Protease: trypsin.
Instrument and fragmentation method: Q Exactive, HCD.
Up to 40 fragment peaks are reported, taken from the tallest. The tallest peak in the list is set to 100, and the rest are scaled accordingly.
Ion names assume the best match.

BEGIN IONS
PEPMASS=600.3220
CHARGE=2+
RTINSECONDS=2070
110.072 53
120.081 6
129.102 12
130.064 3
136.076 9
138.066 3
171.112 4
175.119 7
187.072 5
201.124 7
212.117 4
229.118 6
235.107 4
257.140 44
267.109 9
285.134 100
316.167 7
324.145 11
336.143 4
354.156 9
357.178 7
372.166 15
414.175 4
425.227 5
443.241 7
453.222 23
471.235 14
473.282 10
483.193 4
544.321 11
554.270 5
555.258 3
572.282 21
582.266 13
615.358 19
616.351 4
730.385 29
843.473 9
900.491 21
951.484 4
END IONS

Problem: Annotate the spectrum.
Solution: 175.12 -> y1, 473.28 -> y4, 544.32 -> y5, 615.36 -> y6, 730.39 -> y7, 843.47 -> y8, 900.49 -> y9, 187.07 -> b2, 357.18 -> b4

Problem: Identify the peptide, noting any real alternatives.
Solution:
  ADLGLDAAGIQR | secure

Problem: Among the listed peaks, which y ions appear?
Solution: y1, y4, y5, y6, y7, y8 and y9.

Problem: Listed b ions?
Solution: b2 and b4.

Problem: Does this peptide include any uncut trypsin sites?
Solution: Zero missed sites.